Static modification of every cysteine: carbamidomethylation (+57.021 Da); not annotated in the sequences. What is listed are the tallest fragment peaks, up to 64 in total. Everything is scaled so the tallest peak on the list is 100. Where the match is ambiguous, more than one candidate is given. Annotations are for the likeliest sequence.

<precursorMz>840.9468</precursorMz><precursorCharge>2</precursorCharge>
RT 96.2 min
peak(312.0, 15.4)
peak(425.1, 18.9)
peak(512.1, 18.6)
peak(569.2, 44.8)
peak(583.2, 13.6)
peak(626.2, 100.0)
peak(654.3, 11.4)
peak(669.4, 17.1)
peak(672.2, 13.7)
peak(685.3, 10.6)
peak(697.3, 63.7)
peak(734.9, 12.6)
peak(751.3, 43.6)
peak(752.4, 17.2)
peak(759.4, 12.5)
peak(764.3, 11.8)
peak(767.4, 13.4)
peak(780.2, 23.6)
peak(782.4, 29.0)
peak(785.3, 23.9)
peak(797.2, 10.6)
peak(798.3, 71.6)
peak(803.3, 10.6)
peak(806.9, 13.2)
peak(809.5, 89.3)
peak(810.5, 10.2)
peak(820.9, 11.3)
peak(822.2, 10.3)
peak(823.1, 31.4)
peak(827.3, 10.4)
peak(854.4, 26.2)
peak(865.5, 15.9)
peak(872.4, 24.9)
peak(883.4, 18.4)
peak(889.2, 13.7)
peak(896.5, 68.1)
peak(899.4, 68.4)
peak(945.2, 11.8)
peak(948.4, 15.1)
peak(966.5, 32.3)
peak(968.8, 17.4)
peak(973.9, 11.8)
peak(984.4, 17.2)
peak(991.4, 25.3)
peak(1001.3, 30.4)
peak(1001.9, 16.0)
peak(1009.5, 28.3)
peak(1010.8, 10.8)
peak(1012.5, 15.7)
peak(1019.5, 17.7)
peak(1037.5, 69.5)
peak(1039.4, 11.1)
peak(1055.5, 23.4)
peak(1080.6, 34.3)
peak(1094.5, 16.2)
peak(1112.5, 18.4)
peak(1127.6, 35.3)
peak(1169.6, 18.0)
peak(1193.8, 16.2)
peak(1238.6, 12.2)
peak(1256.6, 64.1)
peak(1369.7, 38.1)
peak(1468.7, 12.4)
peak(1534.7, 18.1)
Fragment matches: y3 +MFK = 425.1 | y4 +S = 512.1 | y5 +G = 569.2 | y6 +G = 626.2 | y7 +A = 697.3 | y8 +T = 798.3 | y9 +T = 899.4 | y10 +L = 1012.5 | y11 +D = 1127.6 | y13 +IE = 1369.7 | y13²⁺ = 685.3 | y14 +V = 1468.7 | y14²⁺ = 734.9 | b3 +VLV = 312.0 | b6 +IED = 669.4 | b7 +L = 782.4 | b8 +T = 883.4 | b9 +T = 984.4 | b10 +A = 1055.5 | b11 +G = 1112.5 | b12 +G = 1169.6 | b15 +SMF = 1534.7 | b7-H2O = 764.3 | b8-H2O = 865.5 | b9-H2O = 966.5 | b10-H2O = 1037.5 | b11-H2O = 1094.5 | b13-H2O = 1238.6 | y12 or b13 = 1256.6
Candidate: VLVIEDLTTAGGSMFK 0.99
Formula: C75H125N17O24S
Theoretical neutral mass: 1679.8804 Da
Precursor error: -0.8 ppm
Neutral mass: 1679.879 Da
Order not fixed by the main ion series: V1-L2, I4-E5, M14-F15

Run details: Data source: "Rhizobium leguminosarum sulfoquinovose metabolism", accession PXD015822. The analysed material came from Rhizobium cf. leguminosarum. Conditions of this sample: material: whole cell lysate; treatment: sulfoquinovose. Proteins were subjected to digestion with trypsin. Instrument: LTQ Orbitrap Elite, CID. Low-resolution MS/MS; allow 0.5 m/z on fragment masses.